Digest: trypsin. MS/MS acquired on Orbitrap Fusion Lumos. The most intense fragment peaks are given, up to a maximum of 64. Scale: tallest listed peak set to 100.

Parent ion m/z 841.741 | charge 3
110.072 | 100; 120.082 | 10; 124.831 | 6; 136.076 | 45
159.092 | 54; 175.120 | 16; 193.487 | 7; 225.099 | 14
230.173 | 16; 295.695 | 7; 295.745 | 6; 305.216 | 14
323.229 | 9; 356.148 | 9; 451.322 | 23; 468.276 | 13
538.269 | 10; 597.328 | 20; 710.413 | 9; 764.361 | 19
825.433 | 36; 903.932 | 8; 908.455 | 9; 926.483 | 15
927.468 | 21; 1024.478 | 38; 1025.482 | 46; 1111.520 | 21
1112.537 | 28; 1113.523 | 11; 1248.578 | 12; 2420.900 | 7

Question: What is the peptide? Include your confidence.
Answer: [TMTpro]-YELDTWYHSPYPEEYAR, 0.90

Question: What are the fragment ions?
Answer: 110.072 is Imm-H, 159.092 is Imm-W, 1025.482 is y8 13C, 136.076 is Imm-Y, 1024.478 is y8, 825.433 is b4, 1112.537 is b6, 1111.520 is y9, 597.328 is b2, 764.361 is y6, 175.120 is y1, 926.483 is b5, 305.216 is cleaved tag, 225.099 is HS internal, 468.276 is b1, 1248.578 is y10, 538.269 is y4, 356.148 is PEE internal, 908.455 is b5-18, 710.413 is b3

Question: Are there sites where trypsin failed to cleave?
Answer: None.

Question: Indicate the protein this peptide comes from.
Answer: Histone acetyltransferase KAT7 (Kat7, Q5SVQ0), residues 347 to 363.